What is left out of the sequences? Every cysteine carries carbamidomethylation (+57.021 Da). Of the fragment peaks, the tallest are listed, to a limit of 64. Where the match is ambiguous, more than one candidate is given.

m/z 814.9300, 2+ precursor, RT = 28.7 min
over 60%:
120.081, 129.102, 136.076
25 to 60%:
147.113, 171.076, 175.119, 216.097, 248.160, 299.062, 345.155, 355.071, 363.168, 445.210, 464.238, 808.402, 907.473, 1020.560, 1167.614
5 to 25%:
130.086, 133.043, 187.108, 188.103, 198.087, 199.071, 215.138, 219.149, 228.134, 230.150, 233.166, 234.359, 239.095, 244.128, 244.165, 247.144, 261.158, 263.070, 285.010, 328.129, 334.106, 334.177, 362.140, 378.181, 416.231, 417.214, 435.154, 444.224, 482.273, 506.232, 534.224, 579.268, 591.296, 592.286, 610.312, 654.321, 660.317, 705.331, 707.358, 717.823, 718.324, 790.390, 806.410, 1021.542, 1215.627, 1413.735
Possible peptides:
  QSFVFIVTKDSETK	near certain, 99%
Mods: none
Molecular formula: C74H117N17O24
Monoisotopic mass: 1627.8457 Da
Matched intensity: 61%
Cleavages seen: 11 of 13
Taxon: Homo sapiens
Measured neutral mass: 1627.845 Da
Ion assignments: 147.11 [y1+] | 248.16 [y2+] | 464.24 [y4+] | 579.27 [y5+] | 707.36 [y6+] | 808.40 [y7+] | 907.47 [y8+] | 1020.56 [y9+] | 1167.61 [y10+] | 1413.74 [y12+] | 216.10 [b2+] | 363.17 [b3+] | 129.10 [y1-H2O+] | 130.09 [y1-NH3+] | 230.15 [y2-H2O+] | 790.39 [y7-H2O+] | 198.09 [b2-H2O+] | 199.07 [b2-NH3+] | 345.16 [b3-H2O+] | 444.22 [b4-H2O+] | 445.21 [b4-NH3+] | 591.30 [b5-H2O+] | 592.29 [b5-NH3+] | 188.10 [a2+] | 806.41 [precursor-NH3++] | 219.15 [internal FV-CO] | 233.17 [internal FI-CO] | 244.13 [internal KD] | 247.14 [internal FV] | 261.16 [internal FI] | 334.18 [internal SFV] | 120.08 [F immonium]

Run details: Biological source: Homo sapiens. Experimental condition: material: lung tissue; clinical group: lung squamous cell carcinoma tumor; method: label-free LC-MS/MS, Q Exactive, basic reversed-phase fractionation; fraction: bRPLC fraction 12. Peptides were produced with trypsin as the protease. Frag. method: HCD.